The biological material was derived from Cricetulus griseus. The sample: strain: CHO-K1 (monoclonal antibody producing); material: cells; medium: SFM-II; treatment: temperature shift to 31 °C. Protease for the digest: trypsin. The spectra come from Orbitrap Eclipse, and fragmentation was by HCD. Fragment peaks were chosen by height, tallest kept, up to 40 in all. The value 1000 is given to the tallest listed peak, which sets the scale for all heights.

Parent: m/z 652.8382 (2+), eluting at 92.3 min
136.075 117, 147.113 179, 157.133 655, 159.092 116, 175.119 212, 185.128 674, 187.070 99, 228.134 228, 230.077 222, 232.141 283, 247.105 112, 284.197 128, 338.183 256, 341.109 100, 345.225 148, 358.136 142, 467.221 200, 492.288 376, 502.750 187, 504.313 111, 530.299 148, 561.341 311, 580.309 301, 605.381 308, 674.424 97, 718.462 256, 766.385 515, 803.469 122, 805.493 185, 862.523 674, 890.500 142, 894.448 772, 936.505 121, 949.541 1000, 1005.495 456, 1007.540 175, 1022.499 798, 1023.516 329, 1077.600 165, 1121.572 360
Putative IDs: {"EGIDSEIGPFIK": 0.90}
Modified residues: none | Mass error: -3.2 ppm | Intensity explained: 9% | Bond coverage: 7 of 11 | From protein: Tyrosine-protein kinase (Jak1, A0A8C2LLJ5) | Protein positions: 723-734 | Protein's organism: Cricetulus griseus | Neutral mass: 1303.662 Da | Order not shown by the fragments: E1-G2, I3-D4, P9-I11
Matched peaks:
  147.113 y1
  504.313 y4
  561.341 y5
  674.424 y6
  803.469 y7
  890.500 y8
  187.070 b2